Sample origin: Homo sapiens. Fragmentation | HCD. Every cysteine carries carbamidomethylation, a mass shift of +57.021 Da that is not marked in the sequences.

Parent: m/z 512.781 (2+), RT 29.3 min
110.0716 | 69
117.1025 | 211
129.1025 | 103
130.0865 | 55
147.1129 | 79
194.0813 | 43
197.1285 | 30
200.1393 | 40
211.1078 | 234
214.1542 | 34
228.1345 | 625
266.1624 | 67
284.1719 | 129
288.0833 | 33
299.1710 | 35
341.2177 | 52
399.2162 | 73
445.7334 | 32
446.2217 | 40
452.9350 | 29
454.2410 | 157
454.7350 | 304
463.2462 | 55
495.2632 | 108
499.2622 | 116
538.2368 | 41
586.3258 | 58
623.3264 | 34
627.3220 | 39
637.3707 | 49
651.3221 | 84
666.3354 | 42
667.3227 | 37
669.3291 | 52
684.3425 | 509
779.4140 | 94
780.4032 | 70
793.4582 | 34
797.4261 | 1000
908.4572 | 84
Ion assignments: 147.1129 -> y1 +K | 284.1719 -> y2 +H | 499.2622 -> y4 +SQ | 627.3220 -> y5 +Q | 684.3425 -> y6 +G | 797.4261 -> y7 +L | 399.2162 -> y7++ | 463.2462 -> y8++ +Q | 228.1345 -> b2 +VQ | 341.2177 -> b3 +L | 129.1025 -> y1-H2O | 130.0865 -> y1-NH3 | 266.1624 -> y2-H2O | 666.3354 -> y6-H2O | 667.3227 -> y6-NH3 | 779.4140 -> y7-H2O | 780.4032 -> y7-NH3 | 908.4572 -> y8-NH3 | 454.2410 -> y8-H2O++ | 454.7350 -> y8-NH3++ | 211.1078 -> b2-NH3 | 200.1393 -> a2 | 299.1710 -> internal QLG | 110.0716 -> immonium H
Call: VQLGQSQHK (almost certain)
Chemical formula: C43H73N15O14
Calculated mass: 1023.5461 Da
Backbone bonds with an ion: 7 of 8
Protein: Polyphosphoinositide phosphatase (FIG4, Q92562)
Position in protein: 822-830
Organism: Homo sapiens
Precursor neutral mass: 1023.547 Da
Order not shown by the fragments: S6-Q7